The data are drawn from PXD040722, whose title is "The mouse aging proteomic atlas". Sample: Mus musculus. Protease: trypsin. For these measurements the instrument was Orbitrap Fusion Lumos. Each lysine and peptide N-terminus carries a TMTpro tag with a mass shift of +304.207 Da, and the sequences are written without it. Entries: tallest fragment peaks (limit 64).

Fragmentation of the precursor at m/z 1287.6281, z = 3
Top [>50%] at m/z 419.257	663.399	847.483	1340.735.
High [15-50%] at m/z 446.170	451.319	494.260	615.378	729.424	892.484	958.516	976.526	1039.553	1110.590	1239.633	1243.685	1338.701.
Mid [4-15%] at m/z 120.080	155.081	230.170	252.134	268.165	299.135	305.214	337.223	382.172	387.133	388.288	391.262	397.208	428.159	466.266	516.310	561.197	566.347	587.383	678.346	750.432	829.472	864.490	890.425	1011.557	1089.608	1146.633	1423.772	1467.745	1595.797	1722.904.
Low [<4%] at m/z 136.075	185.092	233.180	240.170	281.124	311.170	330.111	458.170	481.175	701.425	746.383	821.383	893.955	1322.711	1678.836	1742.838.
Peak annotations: 451.319 = y1 +K, 566.347 = y2 +D, 663.399 = y3 +P, 750.432 = y4 +S, 847.483 = y5 +P, 976.526 = y6 +E, 1089.608 = y7 +I, 1146.633 = y8 +G, 1243.685 = y9 +P, 1340.735 = y10 +P, 419.257 = b1 +N, 516.310 = b2 +P, 615.378 = b3 +V, 729.424 = b4 +N, 892.484 = b5 +Y, 1039.553 = b6 +F, 1110.590 = b7 +A, 1239.633 = b8 +E, 1338.701 = b9 +V, 1467.745 = b10 +E, 1595.797 = b11 +Q, 1742.838 = b12 +M[+15.9949], 829.472 = y5-H2O, 958.516 = y6-H2O, 1423.772 = y11-CH4SO, 1678.836 = b12-CH4SO, 391.262 = a1, 587.383 = a3, 701.425 = a4, 864.490 = a5, 1011.557 = a6, 155.081 = internal-PG, 185.092 = internal-PS, 252.134 = internal-PPG, 268.165 = internal-PGI, 281.124 = internal-PSN-H2O, 299.135 = internal-PSN, 311.170 = internal-PVN, 397.208 = internal-PGIE, 446.170 = internal-PSNM[+15.9949], 481.175 = internal-M[+15.9949]AFD, 494.260 = internal-PPGIE, 120.080 = immonium F, 136.075 = immonium Y, 305.214 = intact tag
Top hit: NPVNYFAEVEQM[+15.9949]AFDPSNM[+15.9949]PPGIEPSPDK
Estimated confidence: almost certain, 99%
Modifications: oxidation on M12 and oxidation on M19
Theoretical neutral mass: 3859.8570 Da
Intensity explained: 89%
Bond coverage: 22 of 28
Protein match: Catalase (Cat, P24270)
Stretches of unproven order: A13-M19